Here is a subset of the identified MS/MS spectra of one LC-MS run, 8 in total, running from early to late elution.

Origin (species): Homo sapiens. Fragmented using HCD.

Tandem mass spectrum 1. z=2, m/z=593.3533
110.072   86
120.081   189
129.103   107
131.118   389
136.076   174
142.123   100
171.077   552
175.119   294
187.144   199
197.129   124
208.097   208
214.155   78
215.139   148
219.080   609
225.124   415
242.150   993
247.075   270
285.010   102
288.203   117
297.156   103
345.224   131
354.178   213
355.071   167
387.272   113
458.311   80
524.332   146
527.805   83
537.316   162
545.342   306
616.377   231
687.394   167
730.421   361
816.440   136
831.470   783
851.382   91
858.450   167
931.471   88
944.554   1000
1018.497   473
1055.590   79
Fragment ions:
| m/z | ion |
|---|---|
| 175.119 | y1 |
| 288.203 | y2 |
| 345.224 | y3 |
| 458.311 | y4 |
| 545.342 | y5 |
| 616.377 | y6 |
| 730.421 | y7 |
| 831.470 | y8 |
| 944.554 | y9 |
| 242.150 | b2 |
| 1055.590 | y10-NH3 |
| 527.805 | y10-H2O(2+) |
| 225.124 | b2-NH3 |
| 214.155 | a2 |
| 187.144 | IT-CO internal |
| 197.129 | IT-H2O internal |
| 215.139 | IT internal |
ID: LQITNASLGLR
Certainty: 0.99
Modifications: none
Precursor error: +3.6 ppm
Share of listed intensity explained: 53%
Cleavages seen: 9 of 10
Protein match: Phospholipid transfer protein (PLTP, P55058)

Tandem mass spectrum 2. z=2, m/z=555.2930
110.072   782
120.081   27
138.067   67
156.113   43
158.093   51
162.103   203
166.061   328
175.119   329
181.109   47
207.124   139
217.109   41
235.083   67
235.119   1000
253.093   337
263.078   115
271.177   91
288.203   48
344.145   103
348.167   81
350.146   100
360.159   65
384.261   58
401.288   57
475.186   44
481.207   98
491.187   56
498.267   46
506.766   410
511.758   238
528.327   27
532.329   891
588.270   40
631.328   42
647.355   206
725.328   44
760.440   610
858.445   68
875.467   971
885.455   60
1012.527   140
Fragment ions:
| m/z | ion |
|---|---|
| 175.119 | y1 |
| 288.203 | y2 |
| 401.288 | y3 |
| 532.329 | y4 |
| 647.355 | y5 |
| 760.440 | y6 |
| 875.467 | y7 |
| 1012.527 | y8 |
| 506.766 | y8(2+) |
| 235.119 | b2 |
| 350.146 | b3 |
| 158.093 | y1-NH3 |
| 271.177 | y2-NH3 |
| 384.261 | y3-NH3 |
| 858.445 | y7-NH3 |
| 217.109 | b2-H2O |
| 207.124 | a2 |
| 253.093 | HD internal |
| 344.145 | DLD internal |
| 360.159 | LDM internal |
| 475.186 | DLDM internal |
| 481.207 | HDLD internal |
| 110.072 | H immonium |
ID: PHDLDMLLR
Certainty: 0.99
Modifications: none
Precursor error: +1.4 ppm
Share of listed intensity explained: 81%
Cleavages seen: 8 of 8
Protein match: Phospholipid transfer protein (PLTP, P55058)

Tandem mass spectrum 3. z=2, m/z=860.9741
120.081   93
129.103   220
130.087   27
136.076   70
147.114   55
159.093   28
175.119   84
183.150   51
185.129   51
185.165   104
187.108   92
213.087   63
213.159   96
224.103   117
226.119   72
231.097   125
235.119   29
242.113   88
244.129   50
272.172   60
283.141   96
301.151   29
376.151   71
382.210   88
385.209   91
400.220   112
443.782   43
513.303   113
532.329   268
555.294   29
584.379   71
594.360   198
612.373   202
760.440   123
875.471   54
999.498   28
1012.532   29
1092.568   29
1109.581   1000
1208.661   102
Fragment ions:
| m/z | ion |
|---|---|
| 175.119 | y1 |
| 532.329 | y4 |
| 760.440 | y6 |
| 875.471 | y7 |
| 1012.532 | y8 |
| 1109.581 | y9 |
| 555.294 | y9(2+) |
| 1208.661 | y10 |
| 213.159 | b2 |
| 385.209 | b4 |
| 513.303 | b5 |
| 612.373 | b6 |
| 594.360 | b6-H2O |
| 185.165 | a2 |
| 584.379 | a6 |
| 235.119 | PH internal |
| 244.129 | DK internal |
| 301.151 | GDK internal |
| 400.220 | VGDK internal |
ID: LVGDKVPHDLDMLLR
Certainty: 0.99
Modifications: none
Precursor error: -0.3 ppm
Share of listed intensity explained: 64%
Cleavages seen: 9 of 14
Protein match: Phospholipid transfer protein (PLTP, P55058)

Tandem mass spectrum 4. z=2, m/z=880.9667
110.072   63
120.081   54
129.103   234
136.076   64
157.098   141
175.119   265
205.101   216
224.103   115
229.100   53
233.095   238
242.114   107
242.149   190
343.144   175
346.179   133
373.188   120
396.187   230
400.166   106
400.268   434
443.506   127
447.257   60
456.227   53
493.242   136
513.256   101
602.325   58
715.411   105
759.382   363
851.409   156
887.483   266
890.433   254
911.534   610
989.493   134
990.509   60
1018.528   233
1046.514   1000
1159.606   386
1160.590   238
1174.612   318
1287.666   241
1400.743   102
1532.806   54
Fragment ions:
| m/z | ion |
|---|---|
| 175.119 | y1 |
| 759.382 | y6 |
| 890.433 | y7 |
| 989.493 | y8 |
| 1046.514 | y9 |
| 1159.606 | y10 |
| 1287.666 | y11 |
| 1400.743 | y12 |
| 602.325 | b5 |
| 715.411 | b6 |
| 346.179 | TML internal |
| 373.188 | MLQ internal |
| 456.227 | PMLN internal |
ID: KTMLQIGVMPMLNER
Certainty: 0.99
Modifications: none
Precursor error: +2.4 ppm
Share of listed intensity explained: 40%
Cleavages seen: 8 of 14
Protein match: Phospholipid transfer protein (PLTP, P55058)

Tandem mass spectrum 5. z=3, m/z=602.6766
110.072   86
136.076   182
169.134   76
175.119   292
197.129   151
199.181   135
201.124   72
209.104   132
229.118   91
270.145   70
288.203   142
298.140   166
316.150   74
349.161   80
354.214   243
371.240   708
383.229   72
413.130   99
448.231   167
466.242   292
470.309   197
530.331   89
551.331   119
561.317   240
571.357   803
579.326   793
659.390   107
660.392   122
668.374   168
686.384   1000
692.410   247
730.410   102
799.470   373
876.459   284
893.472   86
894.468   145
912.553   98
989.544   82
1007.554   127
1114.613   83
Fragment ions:
| m/z | ion |
|---|---|
| 175.119 | y1 |
| 371.240 | y3 |
| 470.309 | y4 |
| 571.357 | y5 |
| 686.384 | y6 |
| 799.470 | y7 |
| 912.553 | y8 |
| 1114.613 | y10 |
| 209.104 | b2 |
| 466.242 | b5 |
| 579.326 | b6 |
| 692.410 | b7 |
| 894.468 | b9 |
| 1007.554 | b10 |
| 354.214 | y3-NH3 |
| 668.374 | y6-H2O |
| 349.161 | b4-H2O |
| 448.231 | b5-H2O |
| 561.317 | b6-H2O |
| 876.459 | b9-H2O |
| 989.544 | b10-H2O |
| 551.331 | a6 |
| 169.134 | VP-CO internal |
| 197.129 | VP internal |
| 201.124 | TV internal |
| 229.118 | LN(+0.98) internal |
| 298.140 | LN(+0.98)S-H2O internal |
| 316.150 | LN(+0.98)S internal |
| 110.072 | H immonium |
ID: HAGTVLLN(+0.98)SLLDTVPVR
Certainty: 0.99
Modifications: deamidation on N8
Precursor error: +1.8 ppm
Share of listed intensity explained: 86%
Cleavages seen: 11 of 16
Protein match: Phospholipid transfer protein (PLTP, P55058)

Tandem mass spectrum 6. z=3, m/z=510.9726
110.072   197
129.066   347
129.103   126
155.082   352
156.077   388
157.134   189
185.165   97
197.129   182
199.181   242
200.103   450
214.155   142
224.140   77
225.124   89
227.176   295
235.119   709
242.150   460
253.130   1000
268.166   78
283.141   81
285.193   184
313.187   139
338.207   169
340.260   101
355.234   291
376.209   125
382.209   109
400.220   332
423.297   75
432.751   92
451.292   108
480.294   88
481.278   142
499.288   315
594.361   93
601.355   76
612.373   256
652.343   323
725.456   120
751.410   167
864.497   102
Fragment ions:
| m/z | ion |
|---|---|
| 156.077 | y1 |
| 253.130 | y2 |
| 480.294 | y4 |
| 652.343 | y6 |
| 751.410 | y7 |
| 376.209 | y7(2+) |
| 864.497 | y8 |
| 432.751 | y8(2+) |
| 129.066 | b2 |
| 200.103 | b3 |
| 313.187 | b4 |
| 235.119 | y2-H2O |
| 601.355 | y11-NH3(2+) |
| 285.193 | a4 |
| 242.150 | GAL internal |
| 340.260 | LLL internal |
| 355.234 | LQL internal |
| 400.220 | VGDK internal |
| 110.072 | H immonium |
ID: AGALQLLLVGDKVPH
Certainty: 0.99
Modifications: none
Precursor error: +2.0 ppm
Share of listed intensity explained: 63%
Cleavages seen: 9 of 14
Protein match: Phospholipid transfer protein (PLTP, P55058)

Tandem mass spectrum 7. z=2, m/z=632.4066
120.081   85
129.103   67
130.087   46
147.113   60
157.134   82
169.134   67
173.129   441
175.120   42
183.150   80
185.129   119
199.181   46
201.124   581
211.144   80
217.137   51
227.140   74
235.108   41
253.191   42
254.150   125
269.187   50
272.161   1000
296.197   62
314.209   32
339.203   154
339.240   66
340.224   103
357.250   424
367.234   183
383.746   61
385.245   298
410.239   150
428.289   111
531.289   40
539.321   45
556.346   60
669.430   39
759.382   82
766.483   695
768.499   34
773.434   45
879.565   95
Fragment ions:
| m/z | ion |
|---|---|
| 147.113 | y1 |
| 357.250 | y3 |
| 428.289 | y4 |
| 556.346 | y5 |
| 669.430 | y6 |
| 766.483 | y7 |
| 383.746 | y7(2+) |
| 879.565 | y8 |
| 201.124 | b2 |
| 272.161 | b3 |
| 385.245 | b4 |
| 129.103 | y1-H2O |
| 130.087 | y1-NH3 |
| 339.240 | y3-H2O |
| 340.224 | y3-NH3 |
| 539.321 | y5-NH3 |
| 254.150 | b3-H2O |
| 367.234 | b4-H2O |
| 173.129 | a2 |
| 157.134 | LA-CO internal |
| 183.150 | IP-CO internal |
| 185.129 | LA internal |
| 211.144 | IP internal |
| 339.203 | PLQ internal |
| 410.239 | PLQA internal |
ID: SLALIPLQAPLK
Certainty: 0.99
Modifications: none
Precursor error: +1.9 ppm
Share of listed intensity explained: 87%
Cleavages seen: 9 of 11
Protein match: Phospholipid transfer protein (PLTP, P55058)

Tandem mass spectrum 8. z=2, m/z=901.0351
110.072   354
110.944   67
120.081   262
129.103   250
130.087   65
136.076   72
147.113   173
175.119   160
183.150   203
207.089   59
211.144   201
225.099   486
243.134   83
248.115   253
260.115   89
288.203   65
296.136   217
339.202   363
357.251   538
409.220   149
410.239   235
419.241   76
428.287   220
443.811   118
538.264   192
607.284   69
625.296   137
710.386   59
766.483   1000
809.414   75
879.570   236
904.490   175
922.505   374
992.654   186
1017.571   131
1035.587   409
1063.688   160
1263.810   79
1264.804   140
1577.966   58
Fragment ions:
| m/z | ion |
|---|---|
| 147.113 | y1 |
| 357.251 | y3 |
| 428.287 | y4 |
| 766.483 | y7 |
| 879.570 | y8 |
| 992.654 | y9 |
| 1063.688 | y10 |
| 1263.810 | y12 |
| 225.099 | b2 |
| 296.136 | b3 |
| 409.220 | b4 |
| 538.264 | b5 |
| 625.296 | b6 |
| 809.414 | b8 |
| 922.505 | b9 |
| 1035.587 | b10 |
| 129.103 | y1-H2O |
| 130.087 | y1-NH3 |
| 207.089 | b2-H2O |
| 607.284 | b6-H2O |
| 904.490 | b9-H2O |
| 1017.571 | b10-H2O |
| 183.150 | IP-CO internal |
| 211.144 | IP internal |
| 243.134 | LE internal |
| 339.202 | PLQ internal |
| 410.239 | PLQA internal |
| 110.072 | H immonium |
ID: HSALESLALIPLQAPLK
Certainty: 0.99
Modifications: none
Precursor error: +2.6 ppm
Share of listed intensity explained: 83%
Cleavages seen: 12 of 16
Protein match: Phospholipid transfer protein (PLTP, P55058)